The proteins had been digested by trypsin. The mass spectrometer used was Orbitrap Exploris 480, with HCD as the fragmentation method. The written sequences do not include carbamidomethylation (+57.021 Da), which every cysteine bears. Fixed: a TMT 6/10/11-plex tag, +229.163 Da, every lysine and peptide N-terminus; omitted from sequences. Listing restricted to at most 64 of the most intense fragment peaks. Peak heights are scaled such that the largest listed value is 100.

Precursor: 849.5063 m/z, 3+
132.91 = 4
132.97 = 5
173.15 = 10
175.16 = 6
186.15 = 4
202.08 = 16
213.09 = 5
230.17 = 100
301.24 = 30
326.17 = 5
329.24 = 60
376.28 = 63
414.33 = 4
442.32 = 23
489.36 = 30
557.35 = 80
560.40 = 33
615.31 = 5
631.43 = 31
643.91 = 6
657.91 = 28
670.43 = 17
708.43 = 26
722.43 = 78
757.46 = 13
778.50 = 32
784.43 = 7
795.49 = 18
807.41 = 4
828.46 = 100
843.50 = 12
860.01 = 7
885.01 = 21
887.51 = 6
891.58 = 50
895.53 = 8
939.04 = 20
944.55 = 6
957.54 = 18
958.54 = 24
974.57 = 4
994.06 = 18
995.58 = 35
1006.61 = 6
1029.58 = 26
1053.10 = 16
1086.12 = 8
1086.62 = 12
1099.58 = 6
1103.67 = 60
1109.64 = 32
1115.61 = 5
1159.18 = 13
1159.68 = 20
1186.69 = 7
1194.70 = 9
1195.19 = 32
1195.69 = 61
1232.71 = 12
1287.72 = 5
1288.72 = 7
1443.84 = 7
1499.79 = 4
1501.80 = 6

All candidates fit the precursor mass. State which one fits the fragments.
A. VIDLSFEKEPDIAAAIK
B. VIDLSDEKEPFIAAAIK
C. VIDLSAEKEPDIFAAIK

Final answer: C, VIDLSAEKEPDIFAAIK. A count of matched b and y ions gives 18 for A, 18 for B and 31 for C.

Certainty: confident
What each peak is: [(213.09, "PD internal"), (230.17, "whole tag"), (301.24, "a_1"), (326.17, "PDI internal"), (329.24, "b_1"), (376.28, "y_1"), (414.33, "a_2"), (442.32, "b_2"), (489.36, "y_2"), (557.35, "b_3"), (560.40, "y_3"), (615.31, "PDIFAA internal"), (631.43, "y_4"), (657.91, "b_8++"), (670.43, "b_4"), (722.43, "b_9++"), (757.46, "b_5"), (778.50, "y_5"), (795.49, "y_10++"), (828.46, "b_11++"), (843.50, "parent-H2O+++"), (860.01, "y_11++"), (885.01, "b_12++"), (891.58, "y_6"), (895.53, "y_12++"), (939.04, "y_13++"), (957.54, "b_7"), (958.54, "b_13++"), (994.06, "b_14++"), (995.58, "y_14++"), (1006.61, "y_7"), (1029.58, "b_15++"), (1053.10, "y_15++"), (1086.12, "b_16++"), (1086.62, "b_16++ M+1"), (1103.67, "y_8"), (1109.64, "y_16++"), (1232.71, "y_9"), (1443.84, "b_9")]